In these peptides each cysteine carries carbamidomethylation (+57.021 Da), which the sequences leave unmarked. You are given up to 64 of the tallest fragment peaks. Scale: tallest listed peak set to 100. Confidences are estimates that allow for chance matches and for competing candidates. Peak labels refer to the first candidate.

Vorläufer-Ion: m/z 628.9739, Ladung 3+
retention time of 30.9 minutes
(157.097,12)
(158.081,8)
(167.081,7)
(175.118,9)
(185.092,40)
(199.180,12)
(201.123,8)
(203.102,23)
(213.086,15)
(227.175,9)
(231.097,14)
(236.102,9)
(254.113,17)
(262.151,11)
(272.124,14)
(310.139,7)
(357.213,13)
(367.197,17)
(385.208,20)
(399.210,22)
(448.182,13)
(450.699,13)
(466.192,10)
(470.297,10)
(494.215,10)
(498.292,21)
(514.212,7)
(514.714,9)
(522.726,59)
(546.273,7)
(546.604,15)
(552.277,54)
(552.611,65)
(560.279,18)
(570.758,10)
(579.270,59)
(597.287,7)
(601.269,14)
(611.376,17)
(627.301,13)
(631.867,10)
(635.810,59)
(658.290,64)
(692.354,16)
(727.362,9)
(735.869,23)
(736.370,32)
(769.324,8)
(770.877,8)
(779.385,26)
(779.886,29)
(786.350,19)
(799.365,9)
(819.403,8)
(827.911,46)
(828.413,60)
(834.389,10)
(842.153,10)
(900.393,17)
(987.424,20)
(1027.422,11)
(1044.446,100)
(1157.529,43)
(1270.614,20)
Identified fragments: {"157.097": "internal PS-28", "167.081": "internal PS-18", "175.118": "y1", "185.092": "internal PS", "199.180": "internal IL-28", "201.123": "internal SI", "203.102": "a2", "213.086": "b2-18", "227.175": "internal IL", "231.097": "b2", "254.113": "internal PSS-18", "262.151": "y2", "272.124": "internal PSS", "310.139": "b3-18", "385.208": "internal PSSI", "399.210": "y3", "450.699": "y8^2", "494.215": "y9^2", "498.292": "internal PSSIL", "514.212": "y10-17^2", "522.726": "y10^2", "552.277": "y16^3", "552.611": "y16^3 isotope", "570.758": "y11-17^2", "579.270": "y11^2", "597.287": "b6-18", "601.269": "y5", "611.376": "internal PSSILL", "627.301": "y12-17^2", "635.810": "y12^2", "658.290": "y6", "692.354": "y13^2", "735.869": "y14^2", "736.370": "y14^2 isotope", "769.324": "y7-17", "770.877": "y15-17^2", "779.385": "y15^2", "779.886": "y15^2 isotope", "786.350": "y7", "819.403": "y16-17^2", "827.911": "y16^2", "828.413": "y16^2 isotope", "900.393": "y8", "987.424": "y9", "1027.422": "y10-17", "1044.446": "y10", "1157.529": "y11", "1270.614": "y12"}
Best match: ETPSSILLGSNQGSDHSR, probability 99%
Mods: none; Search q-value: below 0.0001; Precursor neutral mass: 1883.900 Da

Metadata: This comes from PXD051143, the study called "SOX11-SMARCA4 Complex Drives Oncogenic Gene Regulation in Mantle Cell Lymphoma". Sample origin: Homo sapiens. enzyme=trypsin. Precursors were fragmented using HCD; instrument: Orbitrap Fusion Lumos.